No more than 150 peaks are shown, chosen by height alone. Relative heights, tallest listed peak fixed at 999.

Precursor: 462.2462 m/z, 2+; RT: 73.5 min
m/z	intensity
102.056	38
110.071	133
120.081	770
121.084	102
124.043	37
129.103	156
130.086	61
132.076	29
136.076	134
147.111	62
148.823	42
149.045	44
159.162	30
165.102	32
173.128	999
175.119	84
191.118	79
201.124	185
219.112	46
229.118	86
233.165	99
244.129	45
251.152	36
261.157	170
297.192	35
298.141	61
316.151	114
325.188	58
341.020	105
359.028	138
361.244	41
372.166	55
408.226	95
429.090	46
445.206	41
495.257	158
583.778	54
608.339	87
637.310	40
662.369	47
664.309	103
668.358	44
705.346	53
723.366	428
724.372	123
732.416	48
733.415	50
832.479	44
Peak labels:
147.111	y1 +K
261.157	y2 +N
408.226	y3 +F
495.257	y4 +S
608.339	y5 +L
723.366	y6 +D
201.124	b2 +SL
316.151	b3 +D
129.103	y1-H2O
130.086	y1-NH3
244.129	y2-NH3
705.346	y6-H2O
298.141	b3-H2O
173.128	a2
229.118	internal-LD
120.081	immonium F
121.084	immonium F M+1
724.372	y6 M+1
Best match: SLDLSFNK
Reliability: 0.99
Modifications: none
Elemental formula: C41H66N10O14
Intensity explained: 67%
Cleavages seen: 6 of 7
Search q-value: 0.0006
Protein: Toll-like receptor 2 (Tlr2, Q9QUN7)
Species: Mus musculus
Stretches of unproven order: S1-L2

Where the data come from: Organism of origin: Mus musculus. Enzyme: trypsin. Mass spectrometer: Orbitrap Exploris 480. Fragmentation method: HCD.